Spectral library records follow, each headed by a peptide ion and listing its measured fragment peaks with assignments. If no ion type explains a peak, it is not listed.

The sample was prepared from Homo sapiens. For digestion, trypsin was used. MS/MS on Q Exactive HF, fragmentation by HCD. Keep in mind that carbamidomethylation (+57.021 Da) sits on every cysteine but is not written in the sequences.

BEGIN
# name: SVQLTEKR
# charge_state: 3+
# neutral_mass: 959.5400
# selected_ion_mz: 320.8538
m/z, intensity, annotation
158.093, 2.03, y1-17
159.113, 100.00, a2
175.119, 29.27, y1
187.108, 7.47, b2
197.128, 23.97, internal-LT-18
203.102, 1.49, internal-TE-28
213.087, 1.74, internal-TE-18
214.155, 10.88, internal-QL-28
215.138, 1.70, internal-LT
228.135, 4.40, internal-VQ
231.098, 1.32, internal-TE
242.149, 1.91, internal-QL
258.151, 1.48, y4-18^2+
267.156, 11.60, y4^2+
286.186, 3.32, y2-17
303.214, 36.84, y2
323.698, 5.54, y5^2+
378.722, 32.64, y6-18^2+
379.215, 41.53, y6-17^2+
387.728, 1.35, y6^2+
414.243, 3.12, y3-18
432.256, 16.36, y3
515.295, 2.23, y4-18
516.283, 2.86, y4-17
533.304, 49.39, y4
646.388, 16.78, y5
757.418, 2.68, y6-17
774.443, 2.26, y6
END
ID confidence: very strong

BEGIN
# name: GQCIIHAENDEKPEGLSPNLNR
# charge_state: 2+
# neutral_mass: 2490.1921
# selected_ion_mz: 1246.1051
m/z, intensity, annotation
133.043, 12.05, imm(C(cam))
175.119, 18.20, y1
186.088, 15.51, b2
209.104, 10.64, internal-HA
246.128, 10.91, internal-CI-28
251.150, 6.73, internal-IH
272.135, 5.00, y2-17
274.123, 13.04, internal-CI
289.161, 6.43, y2
329.090, 5.58, b3-17
346.118, 68.42, b3
431.209, 6.96, a4
459.203, 23.46, b4
544.288, 5.76, a5
572.286, 12.39, b5
596.310, 6.78, y5-17
613.342, 35.02, y5
681.349, 18.94, a6
700.372, 27.65, y6
709.344, 36.77, b6
780.381, 28.88, b7
813.456, 5.12, y7
870.480, 42.42, y8
909.426, 17.38, b8
951.953, 6.70, y17-17^2+
960.467, 30.66, y17^2+
1017.009, 8.09, y18^2+
1023.461, 7.33, b9
1079.559, 8.73, y10-17
1096.574, 100.00, y10
1138.498, 24.45, b10
1224.675, 28.19, y11
1237.083, 7.31, prec-18^2+
1237.597, 23.56, prec-17^2+
1267.537, 14.08, b11
1335.702, 7.09, y12-18
1336.684, 7.08, y12-17
1353.714, 40.82, y12
1395.635, 24.88, b12
1468.749, 10.16, y13
1565.750, 5.87, y14-17
1582.785, 19.51, y14
1694.805, 7.09, y15-17
1711.824, 28.67, y15
1765.830, 7.80, y16-17
1782.864, 38.99, y16
1878.846, 5.04, b17
1902.909, 6.37, y17-17
1919.930, 28.90, y17
2033.004, 6.51, y18
END
ID confidence: very strong

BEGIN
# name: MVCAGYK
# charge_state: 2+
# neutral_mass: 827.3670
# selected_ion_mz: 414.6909
m/z, intensity, annotation
129.102, 14.87, y1-18
130.087, 7.70, y1-17
133.043, 7.37, imm(C(cam))
136.076, 9.37, imm(Y)
147.113, 14.99, y1
203.121, 100.00, a2
204.080, 6.52, internal-CA-28
231.116, 9.41, b2
232.075, 13.12, internal-CA
232.113, 1.38, internal-VC-28
260.106, 4.14, internal-VC
289.096, 35.11, internal-CAG
292.129, 1.15, internal-AGY
292.166, 2.31, y2-18
299.636, 1.64, y5^2+
310.176, 12.85, y2
331.143, 1.39, internal-VCA
367.198, 24.52, y3
388.166, 3.19, internal-VCAG
391.145, 1.42, b3
438.235, 22.68, y4
452.159, 6.34, internal-CAGY
581.240, 7.26, y5-17
598.265, 72.31, y5
697.334, 39.99, y6
END
ID confidence: very strong

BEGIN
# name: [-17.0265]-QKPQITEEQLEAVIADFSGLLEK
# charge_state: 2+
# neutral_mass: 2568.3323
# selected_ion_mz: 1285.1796
m/z, intensity, annotation
129.102, 19.91, y1-18
130.086, 11.16, y1-17
147.113, 25.88, y1
226.118, 91.98, internal-PQ
240.134, 30.14, b2
258.144, 36.88, y2-18
276.155, 36.02, y2
300.155, 12.44, internal-EAV
339.202, 68.99, internal-PQI
389.239, 59.28, y3
440.250, 22.25, internal-PQIT
448.219, 19.43, b4-17
465.245, 31.13, b4
502.323, 17.81, y4
550.335, 48.34, a5
559.344, 48.21, y5
569.293, 21.57, internal-PQITE
578.329, 88.34, b5
646.377, 57.16, y6
654.322, 13.00, b11^2+
661.364, 12.40, b6-18
679.376, 27.90, b6
689.845, 21.17, b12^2+
698.334, 22.53, internal-PQITEE
739.379, 19.81, b13^2+
790.404, 10.90, b7-18
793.444, 89.79, y7
795.919, 10.96, b14^2+
808.417, 31.93, b7
908.471, 50.23, y8
937.461, 29.36, b8
979.508, 100.00, y9
1065.520, 32.44, b9
1092.592, 93.84, y10
1165.616, 14.13, y21^2+
1178.604, 25.07, b10
1191.662, 45.26, y11
1262.699, 54.74, y12
1276.667, 18.80, prec-17^2+
1307.649, 26.52, b11
1378.685, 31.58, b12
1391.740, 50.86, y13
1477.753, 35.62, b13
1504.827, 32.19, y14
1590.833, 16.12, b14
1615.860, 12.28, y15-17
1632.881, 18.77, y15
1761.929, 21.95, y16
1776.901, 11.42, b16
1890.982, 16.56, y17
1992.014, 31.93, y18
END
ID confidence: very strong